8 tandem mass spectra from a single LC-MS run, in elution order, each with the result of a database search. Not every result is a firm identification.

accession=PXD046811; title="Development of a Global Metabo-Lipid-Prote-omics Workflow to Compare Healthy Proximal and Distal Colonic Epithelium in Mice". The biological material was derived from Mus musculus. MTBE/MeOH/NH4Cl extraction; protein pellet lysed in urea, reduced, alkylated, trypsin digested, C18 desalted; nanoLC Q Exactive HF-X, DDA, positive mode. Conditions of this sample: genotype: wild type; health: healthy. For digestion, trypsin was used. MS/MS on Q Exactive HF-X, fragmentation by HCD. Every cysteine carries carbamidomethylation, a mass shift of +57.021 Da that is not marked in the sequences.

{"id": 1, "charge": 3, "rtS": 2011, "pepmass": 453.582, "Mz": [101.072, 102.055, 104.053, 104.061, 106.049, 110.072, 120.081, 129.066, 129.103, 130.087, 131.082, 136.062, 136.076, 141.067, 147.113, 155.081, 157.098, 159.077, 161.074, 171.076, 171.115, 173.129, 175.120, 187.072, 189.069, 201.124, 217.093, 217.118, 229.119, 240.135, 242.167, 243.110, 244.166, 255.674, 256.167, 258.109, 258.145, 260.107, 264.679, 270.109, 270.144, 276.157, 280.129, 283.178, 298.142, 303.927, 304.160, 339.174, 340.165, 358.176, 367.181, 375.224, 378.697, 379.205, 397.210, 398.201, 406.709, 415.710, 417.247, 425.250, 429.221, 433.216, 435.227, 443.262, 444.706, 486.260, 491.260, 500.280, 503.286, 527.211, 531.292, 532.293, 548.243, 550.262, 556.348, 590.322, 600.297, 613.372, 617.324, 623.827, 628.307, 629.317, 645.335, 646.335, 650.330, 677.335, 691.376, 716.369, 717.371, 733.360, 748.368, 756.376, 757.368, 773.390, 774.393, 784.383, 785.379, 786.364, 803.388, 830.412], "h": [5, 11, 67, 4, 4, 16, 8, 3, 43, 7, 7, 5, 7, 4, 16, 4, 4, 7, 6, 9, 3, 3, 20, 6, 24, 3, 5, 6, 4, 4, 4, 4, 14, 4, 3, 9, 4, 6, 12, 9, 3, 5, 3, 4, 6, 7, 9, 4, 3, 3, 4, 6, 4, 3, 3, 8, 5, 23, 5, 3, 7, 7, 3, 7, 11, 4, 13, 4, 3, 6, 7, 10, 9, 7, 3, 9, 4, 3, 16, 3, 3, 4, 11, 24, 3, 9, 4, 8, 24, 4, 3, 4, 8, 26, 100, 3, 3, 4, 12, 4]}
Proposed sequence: LKGGSLGENQVEK, 90%
Measured neutral mass: 1357.724 Da | Order taken from the database: L1-S5
Peak assignments: 147.113: y1, 276.157: y2, 375.224: y3, 503.286: y4, 617.324: y5, 803.388: y7, 443.262: b5, 556.348: b6, 613.372: b7, 129.103: y1-H2O, 130.087: y1-NH3, 258.145: y2-H2O, 486.260: y4-NH3, 600.297: y5-NH3, 785.379: y7-H2O, 786.364: y7-NH3, 425.250: b5-H2O, 101.072: immonium Q, 102.055: immonium E

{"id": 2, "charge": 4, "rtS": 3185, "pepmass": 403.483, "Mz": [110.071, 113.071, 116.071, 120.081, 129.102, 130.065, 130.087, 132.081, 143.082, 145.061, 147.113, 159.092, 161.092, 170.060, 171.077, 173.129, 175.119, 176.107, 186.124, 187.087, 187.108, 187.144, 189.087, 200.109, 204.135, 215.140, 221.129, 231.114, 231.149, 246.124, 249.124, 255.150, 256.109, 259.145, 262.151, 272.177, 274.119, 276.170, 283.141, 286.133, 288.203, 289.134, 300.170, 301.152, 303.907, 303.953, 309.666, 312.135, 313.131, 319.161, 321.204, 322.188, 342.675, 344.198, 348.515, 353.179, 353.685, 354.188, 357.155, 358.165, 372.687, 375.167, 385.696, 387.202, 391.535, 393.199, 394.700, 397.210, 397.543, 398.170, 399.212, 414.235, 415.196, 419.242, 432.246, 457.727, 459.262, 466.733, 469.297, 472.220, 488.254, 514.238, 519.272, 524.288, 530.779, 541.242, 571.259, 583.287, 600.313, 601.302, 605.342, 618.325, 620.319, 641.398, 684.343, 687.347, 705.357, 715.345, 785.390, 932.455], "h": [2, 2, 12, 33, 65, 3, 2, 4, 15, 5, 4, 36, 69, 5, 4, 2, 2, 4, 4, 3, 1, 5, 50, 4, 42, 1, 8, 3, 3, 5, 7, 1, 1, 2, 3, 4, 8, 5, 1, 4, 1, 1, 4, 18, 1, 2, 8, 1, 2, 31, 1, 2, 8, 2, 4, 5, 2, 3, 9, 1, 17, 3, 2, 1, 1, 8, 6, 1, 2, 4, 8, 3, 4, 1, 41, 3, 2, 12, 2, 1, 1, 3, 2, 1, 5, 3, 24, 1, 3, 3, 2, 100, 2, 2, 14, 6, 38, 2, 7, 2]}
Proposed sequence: WFPKDPAKPVVAQK, 60%
Measured neutral mass: 1609.903 Da
Peak assignments: 147.113: y1, 641.398: y6, 321.204: y6²⁺, 469.297: y9²⁺, 129.102: y1-H2O, 130.087: y1-NH3, 120.081: immonium F, 159.092: immonium W
Probably co-isolated: FKFTIGDHSR (3+), giving 175.119: y1, 262.151: y2, 276.170: b2, 399.212: y3, 514.238: y4, 524.288: b4, 571.259: y5, 684.343: y6, 785.390: y7, 932.455: y8

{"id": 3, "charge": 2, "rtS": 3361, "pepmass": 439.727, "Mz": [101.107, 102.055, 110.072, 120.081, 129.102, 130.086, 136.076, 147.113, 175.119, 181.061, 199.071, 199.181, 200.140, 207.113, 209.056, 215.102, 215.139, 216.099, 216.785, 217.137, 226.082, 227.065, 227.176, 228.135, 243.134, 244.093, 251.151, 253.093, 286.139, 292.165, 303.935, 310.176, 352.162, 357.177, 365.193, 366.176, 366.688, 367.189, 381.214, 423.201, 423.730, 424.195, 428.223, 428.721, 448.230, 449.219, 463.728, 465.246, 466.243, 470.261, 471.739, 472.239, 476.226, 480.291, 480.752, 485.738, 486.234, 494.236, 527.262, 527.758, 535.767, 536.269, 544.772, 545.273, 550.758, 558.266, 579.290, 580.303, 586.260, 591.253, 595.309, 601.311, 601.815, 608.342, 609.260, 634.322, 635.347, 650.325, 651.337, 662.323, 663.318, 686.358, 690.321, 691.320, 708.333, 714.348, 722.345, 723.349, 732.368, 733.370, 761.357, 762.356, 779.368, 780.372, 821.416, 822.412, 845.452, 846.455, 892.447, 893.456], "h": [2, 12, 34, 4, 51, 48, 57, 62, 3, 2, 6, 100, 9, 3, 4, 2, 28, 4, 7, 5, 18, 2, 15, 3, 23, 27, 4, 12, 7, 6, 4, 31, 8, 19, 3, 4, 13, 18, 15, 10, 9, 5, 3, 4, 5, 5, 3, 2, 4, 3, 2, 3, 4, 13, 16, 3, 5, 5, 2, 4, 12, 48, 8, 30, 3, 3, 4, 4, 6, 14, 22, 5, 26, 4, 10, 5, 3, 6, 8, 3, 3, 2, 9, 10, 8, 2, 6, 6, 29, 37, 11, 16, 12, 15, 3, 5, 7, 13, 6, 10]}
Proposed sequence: GLEGMIMK, 90%
Measured neutral mass: 877.439 Da | Order taken from the database: M5-I6
Peak assignments: 147.113: y1, 579.290: y5, 708.333: y6, 821.416: y7, 357.177: b4, 601.311: b6, 129.102: y1-H2O, 130.086: y1-NH3, 690.321: y6-H2O, 691.320: y6-NH3, 101.107: immonium K, 102.055: immonium E
Probably co-isolated: IIENLHDVAYK (3+), giving 227.176: b2, 310.176: y2, 381.214: y3, 470.261: b4, 595.309: y5, 732.368: y6, 845.452: y7

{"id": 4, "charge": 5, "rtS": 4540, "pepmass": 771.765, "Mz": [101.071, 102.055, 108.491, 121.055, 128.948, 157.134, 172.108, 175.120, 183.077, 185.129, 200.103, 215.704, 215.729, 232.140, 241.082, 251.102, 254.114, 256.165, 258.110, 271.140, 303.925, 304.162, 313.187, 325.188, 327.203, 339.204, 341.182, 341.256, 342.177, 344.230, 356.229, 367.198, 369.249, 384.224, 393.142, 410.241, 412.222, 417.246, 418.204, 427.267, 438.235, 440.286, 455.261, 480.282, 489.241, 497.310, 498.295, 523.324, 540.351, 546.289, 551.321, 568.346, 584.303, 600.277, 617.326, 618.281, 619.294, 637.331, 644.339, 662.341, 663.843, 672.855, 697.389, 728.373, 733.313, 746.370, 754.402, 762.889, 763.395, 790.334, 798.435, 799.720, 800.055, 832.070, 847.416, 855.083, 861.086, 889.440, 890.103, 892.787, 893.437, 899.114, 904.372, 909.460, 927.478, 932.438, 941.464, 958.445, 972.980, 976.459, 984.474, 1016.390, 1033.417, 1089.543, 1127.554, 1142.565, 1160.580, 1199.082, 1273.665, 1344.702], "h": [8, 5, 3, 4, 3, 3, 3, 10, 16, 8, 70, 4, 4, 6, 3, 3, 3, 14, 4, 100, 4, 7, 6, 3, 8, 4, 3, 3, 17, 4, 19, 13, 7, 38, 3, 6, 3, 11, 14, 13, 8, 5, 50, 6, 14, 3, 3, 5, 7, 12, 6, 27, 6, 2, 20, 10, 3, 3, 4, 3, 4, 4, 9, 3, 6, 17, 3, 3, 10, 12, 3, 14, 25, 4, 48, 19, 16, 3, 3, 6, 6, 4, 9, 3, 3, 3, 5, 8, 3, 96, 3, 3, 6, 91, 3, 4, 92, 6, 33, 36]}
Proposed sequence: DYNVQIKFPDREENPVHSVEPSIQENGDEAGEGR, 90%
Measured neutral mass: 3853.789 Da | Order taken from the database: D1-N3, V4-V16, H17-E20, I23-Q24, G31-E32
Peak assignments: 175.120: y1, 232.140: y2, 418.204: y4, 489.241: y5, 618.281: y6, 733.313: y7, 790.334: y8, 904.372: y9, 1033.417: y10, 393.142: b3, 972.980: b16²⁺, 1199.082: b20²⁺, 799.720: b20³⁺, 832.070: b21³⁺, 861.086: b22³⁺, 941.464: b24³⁺, 984.474: b25³⁺, 600.277: y6-H2O, 1016.390: y10-NH3, 251.102: a2, 101.071: immonium Q, 102.055: immonium E, 800.055: b20³⁺ 13C
Probably co-isolated: AQALAIETEAELER (2+), giving 200.103: b2, 271.140: b3, 304.162: y2, 384.224: b4, 417.246: y3, 455.261: b5, 546.289: y4, 568.346: b6, 617.326: y5, 697.389: b7, 746.370: y6, 798.435: b8, 847.416: y7, 927.478: b9, 976.459: y8, 1089.543: y9, 1127.554: b11, 1160.580: y10, 1273.665: y11, 1344.702: y12

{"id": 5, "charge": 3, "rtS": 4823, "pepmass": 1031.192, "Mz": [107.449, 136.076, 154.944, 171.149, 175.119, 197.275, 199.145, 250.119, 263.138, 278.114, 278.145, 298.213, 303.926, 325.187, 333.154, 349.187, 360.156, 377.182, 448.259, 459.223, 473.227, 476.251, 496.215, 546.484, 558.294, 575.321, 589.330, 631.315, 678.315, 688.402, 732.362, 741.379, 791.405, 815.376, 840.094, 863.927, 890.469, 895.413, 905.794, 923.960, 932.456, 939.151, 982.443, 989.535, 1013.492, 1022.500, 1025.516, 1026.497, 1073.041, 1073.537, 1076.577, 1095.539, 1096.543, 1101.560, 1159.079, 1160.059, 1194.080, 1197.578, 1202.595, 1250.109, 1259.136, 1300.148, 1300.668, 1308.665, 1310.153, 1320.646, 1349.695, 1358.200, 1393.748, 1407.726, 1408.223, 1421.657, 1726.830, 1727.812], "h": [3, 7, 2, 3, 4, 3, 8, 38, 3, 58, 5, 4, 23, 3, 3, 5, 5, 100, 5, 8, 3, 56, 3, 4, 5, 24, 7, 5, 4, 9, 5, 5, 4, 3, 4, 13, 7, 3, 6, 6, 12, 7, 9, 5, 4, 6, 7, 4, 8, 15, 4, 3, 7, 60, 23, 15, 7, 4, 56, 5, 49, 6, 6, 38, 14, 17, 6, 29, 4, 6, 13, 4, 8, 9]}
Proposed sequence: NYVVVLSDGPALHPAHTPQISYTGPSASGR, 98%
Measured neutral mass: 3090.554 Da | Order taken from the database: N1-Y2, P10-L12, P14-T17, P18-Q19, G24-G29
Peak assignments: 175.119: y1, 631.315: y7, 732.362: y8, 895.413: y9, 982.443: y10, 1095.539: y11, 1320.646: y13, 1726.830: y17, 863.927: y17²⁺, 932.456: y18²⁺, 1073.041: y21²⁺, 1101.560: y22²⁺, 1159.079: y23²⁺, 1202.595: y24²⁺, 1259.136: y25²⁺, 1308.665: y26²⁺, 1358.200: y27²⁺, 905.794: y27³⁺, 1407.726: y28²⁺, 278.114: b2, 377.182: b3, 476.251: b4, 575.321: b5, 688.402: b6, 890.469: b8, 923.960: y18-NH3²⁺, 1194.080: y24-NH3²⁺, 1250.109: y25-H2O²⁺, 1300.148: y26-NH3²⁺, 1349.695: y27-NH3²⁺, 360.156: b3-NH3, 459.223: b4-NH3, 558.294: b5-NH3, 250.119: a2, 349.187: a3, 448.259: a4, 1025.516: parent-NH3³⁺, 171.149: int. VV-CO, 199.145: int. VV, 263.138: int. YV, 298.213: int. VVV, 136.076: immonium Y, 1073.537: y21²⁺ 13C, 1408.223: y28²⁺ 13C

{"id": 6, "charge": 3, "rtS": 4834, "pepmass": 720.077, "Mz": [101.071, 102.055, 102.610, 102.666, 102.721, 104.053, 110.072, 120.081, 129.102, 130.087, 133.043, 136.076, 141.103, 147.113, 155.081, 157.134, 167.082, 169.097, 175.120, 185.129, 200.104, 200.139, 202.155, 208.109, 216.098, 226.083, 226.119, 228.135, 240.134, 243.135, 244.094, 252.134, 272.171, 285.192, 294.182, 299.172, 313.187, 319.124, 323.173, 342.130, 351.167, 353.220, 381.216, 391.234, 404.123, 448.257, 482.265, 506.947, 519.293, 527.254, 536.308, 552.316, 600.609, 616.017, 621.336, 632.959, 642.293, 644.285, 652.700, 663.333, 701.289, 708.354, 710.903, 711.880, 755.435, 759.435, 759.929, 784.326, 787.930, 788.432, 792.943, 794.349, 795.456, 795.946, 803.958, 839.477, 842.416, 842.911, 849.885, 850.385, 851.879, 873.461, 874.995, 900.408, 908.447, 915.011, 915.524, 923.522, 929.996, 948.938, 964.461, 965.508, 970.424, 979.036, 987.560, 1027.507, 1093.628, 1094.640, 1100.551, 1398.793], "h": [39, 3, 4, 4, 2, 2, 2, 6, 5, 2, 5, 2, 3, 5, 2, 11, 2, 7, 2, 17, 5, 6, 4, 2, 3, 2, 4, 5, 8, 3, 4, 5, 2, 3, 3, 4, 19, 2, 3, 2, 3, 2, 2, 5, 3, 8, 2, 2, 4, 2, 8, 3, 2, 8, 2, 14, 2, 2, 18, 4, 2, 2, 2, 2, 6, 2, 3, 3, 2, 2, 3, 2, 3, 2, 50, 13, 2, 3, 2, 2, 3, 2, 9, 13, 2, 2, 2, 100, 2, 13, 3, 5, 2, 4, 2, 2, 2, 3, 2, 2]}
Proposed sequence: IAQPAAPPARPASALNLAGPFK, 99%
Measured neutral mass: 2157.209 Da | Order taken from the database: I1-A2, P8-L17
Peak assignments: 147.113: y1, 294.182: y2, 391.234: y3, 448.257: y4, 519.293: y5, 755.435: y15²⁺, 803.958: y16²⁺, 839.477: y17²⁺, 874.995: y18²⁺, 923.522: y19²⁺, 616.017: y19³⁺, 987.560: y20²⁺, 185.129: b2, 313.187: b3, 552.316: b6, 129.102: y1-H2O, 130.087: y1-NH3, 915.011: y19-NH3²⁺, 979.036: y20-NH3²⁺, 157.134: a2, 285.192: a3, 141.103: int. PA-CO, 155.081: int. GP, 169.097: int. PA, 200.104: int. AQ, 200.139: int. LN-CO, 226.119: int. QP, 228.135: int. LN, 240.134: int. PAA, 299.172: int. ALN, 101.071: immonium Q, 120.081: immonium F

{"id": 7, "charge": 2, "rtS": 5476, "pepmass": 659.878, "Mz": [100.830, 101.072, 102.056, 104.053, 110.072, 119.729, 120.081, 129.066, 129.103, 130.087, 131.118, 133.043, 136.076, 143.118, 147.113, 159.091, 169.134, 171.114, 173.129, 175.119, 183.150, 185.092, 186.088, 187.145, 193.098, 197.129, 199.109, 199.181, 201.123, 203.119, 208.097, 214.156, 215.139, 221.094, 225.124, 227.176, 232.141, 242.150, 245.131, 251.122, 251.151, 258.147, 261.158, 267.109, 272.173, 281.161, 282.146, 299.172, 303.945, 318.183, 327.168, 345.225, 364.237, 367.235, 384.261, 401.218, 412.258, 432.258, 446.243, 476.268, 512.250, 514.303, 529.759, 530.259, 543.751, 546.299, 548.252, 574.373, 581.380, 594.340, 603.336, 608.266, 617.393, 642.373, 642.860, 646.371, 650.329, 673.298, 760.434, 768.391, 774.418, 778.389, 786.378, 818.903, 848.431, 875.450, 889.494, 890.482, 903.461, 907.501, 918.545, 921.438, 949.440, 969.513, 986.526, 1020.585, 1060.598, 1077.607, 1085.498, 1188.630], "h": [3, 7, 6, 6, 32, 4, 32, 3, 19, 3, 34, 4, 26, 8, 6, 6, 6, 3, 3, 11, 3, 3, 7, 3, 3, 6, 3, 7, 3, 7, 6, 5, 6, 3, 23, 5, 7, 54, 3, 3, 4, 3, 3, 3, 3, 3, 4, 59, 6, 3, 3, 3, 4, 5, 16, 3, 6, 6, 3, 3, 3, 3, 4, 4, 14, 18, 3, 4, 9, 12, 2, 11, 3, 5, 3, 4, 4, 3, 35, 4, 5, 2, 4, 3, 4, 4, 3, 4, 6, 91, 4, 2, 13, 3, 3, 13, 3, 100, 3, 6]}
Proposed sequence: LQGIFTINSIGR, 99%
Measured neutral mass: 1317.741 Da | Order taken from the database: T6-I7
Peak assignments: 175.119: y1, 232.141: y2, 345.225: y3, 432.258: y4, 546.299: y5, 760.434: y7, 907.501: y8, 1020.585: y9, 1077.607: y10, 603.336: y11²⁺, 242.150: b2, 299.172: b3, 412.258: b4, 889.494: y8-H2O, 890.482: y8-NH3, 1188.630: y11-NH3, 225.124: b2-NH3, 281.161: b3-H2O, 282.146: b3-NH3, 214.156: a2, 384.261: a4, 143.118: int. GI-CO, 171.114: int. GI, 173.129: int. SI-CO, 186.088: int. QG, 187.145: int. TI-CO, 197.129: int. TI-H2O, 201.123: int. SI, 215.139: int. TI, 258.147: int. SIG, 261.158: int. IF, 318.183: int. GIF, 446.243: int. QGIF, 101.072: immonium Q, 120.081: immonium F

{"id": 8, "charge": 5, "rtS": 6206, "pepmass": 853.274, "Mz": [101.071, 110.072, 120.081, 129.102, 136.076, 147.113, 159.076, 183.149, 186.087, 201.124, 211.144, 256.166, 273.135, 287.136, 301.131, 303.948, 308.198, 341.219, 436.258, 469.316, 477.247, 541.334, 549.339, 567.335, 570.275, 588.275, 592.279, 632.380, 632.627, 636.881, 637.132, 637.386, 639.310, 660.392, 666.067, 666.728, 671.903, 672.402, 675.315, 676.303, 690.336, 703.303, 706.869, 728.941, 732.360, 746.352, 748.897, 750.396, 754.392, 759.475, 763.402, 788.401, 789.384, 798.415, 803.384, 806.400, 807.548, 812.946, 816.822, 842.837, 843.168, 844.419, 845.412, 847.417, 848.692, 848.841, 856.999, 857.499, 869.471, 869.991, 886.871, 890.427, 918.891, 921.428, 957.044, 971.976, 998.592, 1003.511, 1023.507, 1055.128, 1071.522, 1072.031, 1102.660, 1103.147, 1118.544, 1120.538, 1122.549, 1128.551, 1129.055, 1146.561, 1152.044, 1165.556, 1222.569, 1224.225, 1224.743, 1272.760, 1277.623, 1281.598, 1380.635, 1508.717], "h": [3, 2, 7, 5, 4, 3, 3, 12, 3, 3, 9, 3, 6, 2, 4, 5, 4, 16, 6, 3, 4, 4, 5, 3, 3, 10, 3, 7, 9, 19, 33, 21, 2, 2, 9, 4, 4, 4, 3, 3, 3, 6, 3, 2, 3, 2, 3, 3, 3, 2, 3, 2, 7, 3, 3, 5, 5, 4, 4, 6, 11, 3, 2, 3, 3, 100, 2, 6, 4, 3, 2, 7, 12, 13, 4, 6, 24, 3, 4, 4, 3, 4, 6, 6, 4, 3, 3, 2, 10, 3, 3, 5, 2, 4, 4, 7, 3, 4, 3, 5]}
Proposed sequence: LSSSFGNLDPFGTGQPLPPLQIPQQSAQHSIVLPLKKPPK, 90%
Measured neutral mass: 4261.334 Da | Order taken from the database: L1-S2, S3-L8, P10-F11, T13-G14, P16-L17, P19-Q21, P23-L33, P34-K36
Peak assignments: 147.113: y1, 341.219: y3, 469.316: y4, 807.548: y7, 998.592: y18²⁺, 666.067: y18³⁺, 1055.128: y19²⁺, 1224.225: y22²⁺, 1272.760: y23²⁺, 848.841: y23³⁺, 918.891: y25³⁺, 201.124: b2, 806.400: b8, 921.428: b9, 1165.556: b11, 1222.569: b12, 1380.635: b14, 1508.717: b15, 129.102: y1-H2O, 675.315: b7-H2O, 676.303: b7-NH3, 788.401: b8-H2O, 789.384: b8-NH3, 287.136: int. TGQ, 308.198: int. PLP, 436.258: int. QPLP, 549.339: int. PPLQI, 588.275: int. PFGTGQ, 101.071: immonium Q, 110.072: immonium H, 120.081: immonium F